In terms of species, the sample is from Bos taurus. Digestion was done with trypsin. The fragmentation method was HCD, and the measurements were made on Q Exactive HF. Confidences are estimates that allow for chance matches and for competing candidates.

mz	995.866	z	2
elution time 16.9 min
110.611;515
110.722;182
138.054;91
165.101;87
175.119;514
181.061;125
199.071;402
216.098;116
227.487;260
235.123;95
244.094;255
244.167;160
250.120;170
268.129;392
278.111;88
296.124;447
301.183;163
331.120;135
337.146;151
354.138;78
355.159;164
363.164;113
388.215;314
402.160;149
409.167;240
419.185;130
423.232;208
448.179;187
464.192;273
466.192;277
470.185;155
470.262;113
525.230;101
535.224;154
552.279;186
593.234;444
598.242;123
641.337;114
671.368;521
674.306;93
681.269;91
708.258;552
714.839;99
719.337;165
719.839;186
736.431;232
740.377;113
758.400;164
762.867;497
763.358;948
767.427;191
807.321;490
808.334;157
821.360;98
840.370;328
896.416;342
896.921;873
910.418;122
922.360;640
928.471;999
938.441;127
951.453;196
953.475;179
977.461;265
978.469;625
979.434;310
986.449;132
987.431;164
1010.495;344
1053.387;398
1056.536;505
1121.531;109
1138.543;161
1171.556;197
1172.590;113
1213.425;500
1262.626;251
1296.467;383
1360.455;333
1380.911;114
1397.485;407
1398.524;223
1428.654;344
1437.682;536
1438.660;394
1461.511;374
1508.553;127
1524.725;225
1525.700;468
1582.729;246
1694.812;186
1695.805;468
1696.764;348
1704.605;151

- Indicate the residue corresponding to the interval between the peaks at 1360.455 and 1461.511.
  It works out to 101.056, which fits threonine (T) (residue mass 101.048).

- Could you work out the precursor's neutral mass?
  Result 1989.717 Da; calc: (m/z − 1.00728) × 2.

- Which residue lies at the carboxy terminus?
  Arginine, i.e. R.

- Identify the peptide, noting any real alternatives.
  ASQDQTM(ox)C(cam)MDVDEC(cam)ER
Assignment confidence: 0.99

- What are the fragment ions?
  y7 922.360; y5 708.258; y1 175.119; y9 1213.425; y6 807.321; y4 593.234; y8 1053.387; y10-CH4SO 1296.467; y11 1461.511; y10 1360.455; y3 464.192; b12 1398.524; y13 1704.605; b4 402.160

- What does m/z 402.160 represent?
  The ion b4 accounts for m/z 402.160: the first 4 residues (ASQD), charge 1+.